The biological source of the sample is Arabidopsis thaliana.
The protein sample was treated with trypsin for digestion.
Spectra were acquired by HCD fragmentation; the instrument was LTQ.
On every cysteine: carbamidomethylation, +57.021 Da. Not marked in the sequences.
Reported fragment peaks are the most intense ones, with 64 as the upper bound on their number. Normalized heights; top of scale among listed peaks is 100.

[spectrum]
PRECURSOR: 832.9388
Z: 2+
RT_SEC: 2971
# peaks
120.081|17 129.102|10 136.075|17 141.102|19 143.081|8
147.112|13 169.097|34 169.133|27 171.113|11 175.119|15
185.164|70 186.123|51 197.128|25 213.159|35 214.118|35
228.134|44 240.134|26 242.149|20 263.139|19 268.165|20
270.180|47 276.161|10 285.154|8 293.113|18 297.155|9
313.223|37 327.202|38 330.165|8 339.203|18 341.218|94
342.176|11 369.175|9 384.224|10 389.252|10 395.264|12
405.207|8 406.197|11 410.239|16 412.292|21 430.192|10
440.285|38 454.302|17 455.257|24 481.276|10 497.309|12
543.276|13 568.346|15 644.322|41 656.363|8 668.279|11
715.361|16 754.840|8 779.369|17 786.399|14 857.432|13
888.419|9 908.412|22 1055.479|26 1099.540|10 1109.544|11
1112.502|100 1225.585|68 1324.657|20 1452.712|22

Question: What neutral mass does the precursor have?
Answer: A neutral mass of 1663.863 Da follows from (m/z − 1.00728) × 2.

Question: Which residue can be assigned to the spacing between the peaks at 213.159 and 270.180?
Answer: The gap comes to 57.021. The residue that fits is glycine (G), residue mass 57.021.

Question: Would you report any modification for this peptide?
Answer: No, none.

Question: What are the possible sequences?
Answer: VIGAVLGFECTELTR
Estimated probability: 0.99
Lower-ranked matches: none found

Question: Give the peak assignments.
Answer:
175.119: y1
389.252: y3
779.369: y6
908.412: y7
1055.479: y8
1112.502: y9
1225.585: y10
1324.657: y11
1452.712: y13
213.159: b2
270.180: b3
341.218: b4
440.285: b5
185.164: a2
313.223: a4
412.292: a5
171.113: internal IG
228.134: internal GAV
242.149: internal IGA
120.081: immonium F

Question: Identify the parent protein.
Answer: Probable glycerol-3-phosphate acyltransferase 8 (GPAT8, Q5XF03), residues 464 to 478 (shared; other genes: 2).